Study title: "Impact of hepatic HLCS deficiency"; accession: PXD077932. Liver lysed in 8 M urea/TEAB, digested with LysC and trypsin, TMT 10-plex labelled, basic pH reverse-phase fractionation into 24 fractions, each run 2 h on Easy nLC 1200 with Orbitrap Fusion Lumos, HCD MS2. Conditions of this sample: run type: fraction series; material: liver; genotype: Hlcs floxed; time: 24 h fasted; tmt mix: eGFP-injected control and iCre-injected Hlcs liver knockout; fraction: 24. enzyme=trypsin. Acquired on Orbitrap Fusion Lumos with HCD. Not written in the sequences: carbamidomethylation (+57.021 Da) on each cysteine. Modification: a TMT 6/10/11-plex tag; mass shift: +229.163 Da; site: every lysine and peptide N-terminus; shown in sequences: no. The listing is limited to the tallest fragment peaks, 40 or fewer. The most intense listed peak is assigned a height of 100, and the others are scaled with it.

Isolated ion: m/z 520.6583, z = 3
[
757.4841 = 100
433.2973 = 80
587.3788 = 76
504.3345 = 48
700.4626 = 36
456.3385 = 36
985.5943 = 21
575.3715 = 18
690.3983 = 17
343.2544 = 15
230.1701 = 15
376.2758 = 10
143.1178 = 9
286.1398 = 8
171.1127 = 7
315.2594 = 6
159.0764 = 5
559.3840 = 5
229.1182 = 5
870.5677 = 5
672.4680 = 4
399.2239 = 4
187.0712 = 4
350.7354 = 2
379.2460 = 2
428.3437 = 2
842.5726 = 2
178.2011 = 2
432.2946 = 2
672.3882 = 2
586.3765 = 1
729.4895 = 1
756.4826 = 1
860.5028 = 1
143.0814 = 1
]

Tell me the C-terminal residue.
K (lysine).

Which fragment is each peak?
757.4841: b5; 433.2973: y2; 587.3788: b3; 504.3345: y3; 700.4626: b4; 456.3385: b2; 985.5943: b7; 575.3715: y4; 690.3983: y5; 343.2544: b1; 230.1701: cleaved tag; 376.2758: y1; 143.1178: LG-CO internal; 286.1398: GLD internal; 171.1127: LG internal; 315.2594: a1; 159.0764: DA-CO internal; 559.3840: a3; 229.1182: LD internal; 870.5677: b6; 672.4680: a4; 399.2239: LGLD internal; 187.0712: DA internal; 428.3437: a2; 842.5726: a6; 672.3882: y5-H2O; 729.4895: a5; 860.5028: y7; 143.0814: AA internal

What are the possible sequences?
  ILMLGLDAAGK	99%